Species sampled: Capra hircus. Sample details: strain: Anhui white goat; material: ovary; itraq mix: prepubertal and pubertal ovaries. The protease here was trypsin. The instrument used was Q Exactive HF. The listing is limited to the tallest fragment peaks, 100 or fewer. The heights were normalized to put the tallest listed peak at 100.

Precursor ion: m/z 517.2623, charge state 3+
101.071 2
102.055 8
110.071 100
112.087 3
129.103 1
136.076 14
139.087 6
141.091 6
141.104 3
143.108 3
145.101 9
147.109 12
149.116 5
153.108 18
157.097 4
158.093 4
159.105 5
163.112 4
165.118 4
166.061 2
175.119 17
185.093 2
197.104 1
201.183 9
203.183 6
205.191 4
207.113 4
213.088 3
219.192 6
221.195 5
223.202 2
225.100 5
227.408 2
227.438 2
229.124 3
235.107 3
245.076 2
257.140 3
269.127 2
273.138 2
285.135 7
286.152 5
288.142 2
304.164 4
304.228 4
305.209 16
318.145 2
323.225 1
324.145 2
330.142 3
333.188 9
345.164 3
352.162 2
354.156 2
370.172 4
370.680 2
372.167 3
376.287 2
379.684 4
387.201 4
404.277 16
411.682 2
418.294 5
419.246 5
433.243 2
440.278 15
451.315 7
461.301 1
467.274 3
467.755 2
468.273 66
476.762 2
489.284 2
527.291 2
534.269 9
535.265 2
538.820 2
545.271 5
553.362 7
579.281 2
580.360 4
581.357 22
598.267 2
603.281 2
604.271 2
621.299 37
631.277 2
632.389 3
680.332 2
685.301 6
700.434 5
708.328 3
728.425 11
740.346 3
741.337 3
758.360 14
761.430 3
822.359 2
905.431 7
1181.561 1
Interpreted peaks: {"imm(H)": 110.071, "b1+": 468.273, "y5-CH4SO+": 621.299, "b2+": 581.357, "y1+": 175.119, "a1+": 440.278, "imm(Y)": 136.076, "y6-CH4SO+": 758.360, "b3+": 728.425, "y4-CH4SO+": 534.269, "imm(E)": 102.055, "int. FH": 285.135, "a2+": 553.362, "y7-CH4SO+": 905.431, "y5+": 685.301, "y2-H2O+": 286.152, "int. HS": 225.100, "a3+": 700.434, "y1-NH3+": 158.093, "y2+": 304.164, "int. SF-CO": 207.113, "y6-CH4SO++": 379.684, "y3-CH4SO+": 387.201, "int. SF": 235.107, "imm(R-NH3)": 112.087, "int. FHS": 372.167, "int. FH-CO": 257.140, "b4++": 433.243, "int. FHS-H2O": 354.156, "b5-H2O++": 467.755, "b5++": 476.762, "y4+": 598.267, "y6++": 411.682, "y6+": 822.359, "int. HS-CO": 197.104}
Likeliest peptide: [+304.2054]-YIFHSFM[+15.9949]ER [99%]
Modifications: an iTRAQ 8-plex tag on the N-terminus and oxidation on M7 | Calculated mass: 1548.7702 Da